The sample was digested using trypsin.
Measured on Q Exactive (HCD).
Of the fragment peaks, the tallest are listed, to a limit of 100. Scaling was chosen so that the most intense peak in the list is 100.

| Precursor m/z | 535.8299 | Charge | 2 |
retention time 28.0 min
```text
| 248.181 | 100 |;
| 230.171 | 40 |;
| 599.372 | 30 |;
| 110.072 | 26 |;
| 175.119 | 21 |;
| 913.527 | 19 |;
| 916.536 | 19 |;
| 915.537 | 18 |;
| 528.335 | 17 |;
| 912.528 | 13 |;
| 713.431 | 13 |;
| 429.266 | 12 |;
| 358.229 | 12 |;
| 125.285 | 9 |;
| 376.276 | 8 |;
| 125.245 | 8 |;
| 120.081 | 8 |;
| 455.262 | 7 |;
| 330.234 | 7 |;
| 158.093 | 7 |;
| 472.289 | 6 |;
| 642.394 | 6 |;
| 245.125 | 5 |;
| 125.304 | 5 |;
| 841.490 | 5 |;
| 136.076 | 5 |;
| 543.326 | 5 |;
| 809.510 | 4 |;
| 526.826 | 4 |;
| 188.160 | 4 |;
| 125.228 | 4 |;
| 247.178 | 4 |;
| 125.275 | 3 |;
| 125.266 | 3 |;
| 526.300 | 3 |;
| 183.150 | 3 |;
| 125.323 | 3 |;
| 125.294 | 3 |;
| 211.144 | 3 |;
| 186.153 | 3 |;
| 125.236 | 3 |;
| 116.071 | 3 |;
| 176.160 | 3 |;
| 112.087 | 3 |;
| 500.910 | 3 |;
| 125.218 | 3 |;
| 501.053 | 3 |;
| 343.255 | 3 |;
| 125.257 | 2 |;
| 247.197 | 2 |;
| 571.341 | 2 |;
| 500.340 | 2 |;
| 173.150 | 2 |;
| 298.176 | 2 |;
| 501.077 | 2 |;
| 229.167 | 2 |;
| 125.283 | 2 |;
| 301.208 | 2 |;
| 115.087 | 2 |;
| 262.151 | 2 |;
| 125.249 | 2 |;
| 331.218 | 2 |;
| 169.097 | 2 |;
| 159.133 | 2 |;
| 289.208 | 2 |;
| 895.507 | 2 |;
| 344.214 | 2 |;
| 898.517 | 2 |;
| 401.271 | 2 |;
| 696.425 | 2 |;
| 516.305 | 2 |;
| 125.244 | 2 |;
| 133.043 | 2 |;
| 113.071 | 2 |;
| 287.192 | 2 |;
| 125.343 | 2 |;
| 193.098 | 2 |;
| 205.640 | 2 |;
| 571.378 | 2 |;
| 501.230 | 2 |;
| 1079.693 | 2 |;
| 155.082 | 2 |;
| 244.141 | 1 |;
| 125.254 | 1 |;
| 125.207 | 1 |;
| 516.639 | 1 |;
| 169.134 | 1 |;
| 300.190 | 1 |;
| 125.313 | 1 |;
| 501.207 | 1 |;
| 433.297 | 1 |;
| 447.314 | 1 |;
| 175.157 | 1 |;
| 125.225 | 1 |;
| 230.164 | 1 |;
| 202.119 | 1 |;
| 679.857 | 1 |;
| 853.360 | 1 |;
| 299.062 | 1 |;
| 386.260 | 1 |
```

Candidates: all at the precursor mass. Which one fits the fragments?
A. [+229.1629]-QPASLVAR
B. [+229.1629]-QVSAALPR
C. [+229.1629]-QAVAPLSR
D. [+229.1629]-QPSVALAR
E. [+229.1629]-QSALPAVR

C fits best. Matched b and y ions per candidate: 3 for A, 3 for B, 12 for C, 3 for D and 4 for E.

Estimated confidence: 0.99
Ions assigned:
ion	m/z
immonium R-NH3	112.087
y1-NH3	158.093
y1	175.119
cleaved tag	230.171
y2-H2O	244.141
y2-NH3	245.125
y2	262.151
internal PLS	298.176
a1	330.234
b1	358.229
a2	401.271
b2	429.266
y4-NH3	455.262
y4	472.289
a3	500.340
y5-NH3	526.300
parent-H2O++	526.826
b3	528.335
y5	543.326
a4	571.378
b4	599.372
y6	642.394
b5	696.425
y7	713.431
b6	809.510